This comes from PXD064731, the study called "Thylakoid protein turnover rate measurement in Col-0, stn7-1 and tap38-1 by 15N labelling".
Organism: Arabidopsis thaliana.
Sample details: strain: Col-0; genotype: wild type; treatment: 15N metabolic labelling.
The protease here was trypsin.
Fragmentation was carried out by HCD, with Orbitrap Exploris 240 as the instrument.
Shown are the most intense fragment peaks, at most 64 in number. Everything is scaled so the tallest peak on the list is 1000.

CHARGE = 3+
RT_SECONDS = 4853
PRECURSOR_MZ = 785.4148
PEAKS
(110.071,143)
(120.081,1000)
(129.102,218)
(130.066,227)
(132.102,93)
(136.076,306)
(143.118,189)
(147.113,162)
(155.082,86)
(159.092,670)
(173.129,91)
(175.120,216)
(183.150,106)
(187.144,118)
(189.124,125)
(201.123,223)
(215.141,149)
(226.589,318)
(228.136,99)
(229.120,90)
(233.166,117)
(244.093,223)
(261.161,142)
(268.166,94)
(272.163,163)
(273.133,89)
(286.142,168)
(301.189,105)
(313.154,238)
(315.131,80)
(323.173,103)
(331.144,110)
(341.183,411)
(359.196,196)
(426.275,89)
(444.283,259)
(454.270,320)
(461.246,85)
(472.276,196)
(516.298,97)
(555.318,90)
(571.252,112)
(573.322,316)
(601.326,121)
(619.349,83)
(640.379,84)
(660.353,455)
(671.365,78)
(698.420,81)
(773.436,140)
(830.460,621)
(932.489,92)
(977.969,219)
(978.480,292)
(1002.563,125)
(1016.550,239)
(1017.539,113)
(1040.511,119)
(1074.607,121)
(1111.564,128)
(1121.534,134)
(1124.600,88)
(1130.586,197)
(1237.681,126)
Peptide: VEGVGIIGGEEAINWGLSGPMLR
Confidence: 99%
Modifications: none; Share of listed intensity explained: 33%; Backbone bonds with an ion: 12 of 22; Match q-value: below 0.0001; Taxon: Arabidopsis thaliana; Neutral mass: 2353.223 Da; Order not fixed by the main ion series: V1-E2, V4-I6, I7-A12, P20-L22
Fragment matches: 159.09 is Imm-W, 175.12 is y1, 201.12 is a2, 228.14 is internal IGG, 229.12 is b2, 244.09 is internal GGE, 286.14 is b3, 516.30 is y4, 555.32 is b6, 573.32 is y5, 660.35 is y6, 773.44 is y7, 830.46 is y8, 1016.55 is y9, 1111.56 is b12, 1130.59 is y10